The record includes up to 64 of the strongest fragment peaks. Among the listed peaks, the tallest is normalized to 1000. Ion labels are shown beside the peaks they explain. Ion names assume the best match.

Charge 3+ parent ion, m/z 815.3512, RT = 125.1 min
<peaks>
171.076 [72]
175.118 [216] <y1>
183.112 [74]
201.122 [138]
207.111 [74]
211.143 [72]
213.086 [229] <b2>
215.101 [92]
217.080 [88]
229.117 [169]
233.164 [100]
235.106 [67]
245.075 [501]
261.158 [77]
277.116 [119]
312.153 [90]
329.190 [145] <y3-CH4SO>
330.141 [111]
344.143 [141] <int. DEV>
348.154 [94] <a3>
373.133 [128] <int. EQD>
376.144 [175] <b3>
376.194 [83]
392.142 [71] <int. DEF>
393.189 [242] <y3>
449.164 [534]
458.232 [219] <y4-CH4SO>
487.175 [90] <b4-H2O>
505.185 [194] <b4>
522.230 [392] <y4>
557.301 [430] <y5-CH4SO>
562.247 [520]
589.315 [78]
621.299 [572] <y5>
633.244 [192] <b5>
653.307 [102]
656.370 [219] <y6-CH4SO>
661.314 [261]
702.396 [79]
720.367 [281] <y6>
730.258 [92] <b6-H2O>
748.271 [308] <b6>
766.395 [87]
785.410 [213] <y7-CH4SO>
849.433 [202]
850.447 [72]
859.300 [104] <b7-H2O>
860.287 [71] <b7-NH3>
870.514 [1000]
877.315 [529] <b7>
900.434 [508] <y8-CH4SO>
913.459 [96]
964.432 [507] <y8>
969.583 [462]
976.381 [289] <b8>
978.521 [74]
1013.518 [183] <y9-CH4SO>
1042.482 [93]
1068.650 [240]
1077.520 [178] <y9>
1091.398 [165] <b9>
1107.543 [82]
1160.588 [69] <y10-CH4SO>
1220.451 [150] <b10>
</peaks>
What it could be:
- (+26.02)-EGYEQDEVDEFLDEVVEAM(+15.99)R (confidence 90%)
PTMs: an acetaldehyde adduct on the N-terminus and oxidation on M19 | Precursor error: -2.3 ppm | Matched intensity: 56% | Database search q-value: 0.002 | Precursor neutral mass: 2443.032 Da | Order taken from the database: E1-G2, D13-E14, A18-M19

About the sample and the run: The proteins underwent trypsin digestion. Instrument = Q Exactive Plus; fragmentation = HCD.